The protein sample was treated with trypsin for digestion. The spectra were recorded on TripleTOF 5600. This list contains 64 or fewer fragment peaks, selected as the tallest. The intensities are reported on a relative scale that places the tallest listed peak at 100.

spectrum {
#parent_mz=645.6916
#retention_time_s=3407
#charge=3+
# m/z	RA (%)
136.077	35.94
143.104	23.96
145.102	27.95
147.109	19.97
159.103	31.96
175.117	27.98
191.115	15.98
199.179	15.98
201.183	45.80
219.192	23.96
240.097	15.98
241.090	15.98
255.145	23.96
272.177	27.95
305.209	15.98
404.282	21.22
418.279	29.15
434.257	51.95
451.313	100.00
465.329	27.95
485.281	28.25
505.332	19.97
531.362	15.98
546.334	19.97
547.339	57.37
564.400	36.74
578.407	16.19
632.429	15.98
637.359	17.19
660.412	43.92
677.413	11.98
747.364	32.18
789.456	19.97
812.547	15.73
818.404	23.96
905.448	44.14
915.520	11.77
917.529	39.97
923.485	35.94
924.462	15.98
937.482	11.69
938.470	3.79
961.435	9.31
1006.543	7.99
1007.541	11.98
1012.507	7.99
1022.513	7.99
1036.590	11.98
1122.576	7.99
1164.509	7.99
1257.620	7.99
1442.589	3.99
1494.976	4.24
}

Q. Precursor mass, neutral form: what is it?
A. Result 1934.053 Da; calc: (m/z − 1.00728) × 3.

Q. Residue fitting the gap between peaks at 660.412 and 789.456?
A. The residue matching the gap of 129.044 is glutamate (E), residue mass 129.043.

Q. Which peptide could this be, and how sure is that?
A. [iTRAQ8plex]-ELLEQISAFDNVPR
Confidence in the match: 0.90

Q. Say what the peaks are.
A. 175.117 [y_1], 255.145 [y_2-NH3], 305.209 [tag ion], 434.257 [b_1], 485.281 [y_4], 547.339 [b_2], 632.429 [a_3], 660.412 [b_3], 747.364 [y_6], 789.456 [b_4], 818.404 [y_7], 905.448 [y_8], 917.529 [b_5], 1257.620 [y_11-H2O]